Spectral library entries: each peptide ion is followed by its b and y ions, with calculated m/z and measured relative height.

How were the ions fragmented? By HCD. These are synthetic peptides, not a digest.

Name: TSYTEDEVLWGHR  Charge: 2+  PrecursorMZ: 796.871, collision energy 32
mz:1404.65 int:210 (y11)
mz:1241.59 int:829 (y10)
mz:1140.54 int:739 (y9)
mz:1011.50 int:749 (y8)
mz:925.38 int:110 (b8)
mz:896.47 int:450 (y7)
mz:767.43 int:509 (y6)
mz:702.83 int:210 (y11^2)
mz:668.36 int:839 (y5)
mz:621.30 int:180 (y10^2)
mz:555.28 int:999 (y4)
mz:453.20 int:80 (b4)
mz:369.20 int:899 (y3)
mz:312.18 int:120 (y2)
mz:189.09 int:220 (b2)
mz:175.12 int:629 (y1)

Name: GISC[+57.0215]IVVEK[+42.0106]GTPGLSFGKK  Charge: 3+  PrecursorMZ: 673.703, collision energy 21
mz:925.00 int:999 (y17^2)
mz:881.48 int:170 (y16^2)
mz:833.49 int:40 (y8)
mz:801.47 int:250 (y15^2)
mz:744.92 int:350 (y14^2)
mz:695.39 int:140 (y13^2)
mz:645.86 int:60 (y12^2)
mz:630.33 int:20 (b6)
mz:581.33 int:20 (y11^2)
mz:531.26 int:30 (b5)
mz:418.18 int:20 (b4)
mz:417.25 int:40 (y8^2)
mz:258.14 int:30 (b3)
mz:171.11 int:110 (b2)

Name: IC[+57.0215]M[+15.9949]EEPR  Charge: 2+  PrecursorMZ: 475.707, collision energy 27
mz:837.32 int:509 (y6)
mz:679.24 int:40 (b5)
mz:677.29 int:659 (y5)
mz:550.20 int:30 (b4)
mz:530.26 int:180 (y4)
mz:421.16 int:30 (b3)
mz:419.17 int:999 (y6^2)
mz:401.21 int:60 (y3)
mz:339.15 int:30 (y5^2)
mz:274.12 int:300 (b2)
mz:272.17 int:420 (y2)
mz:175.12 int:40 (y1)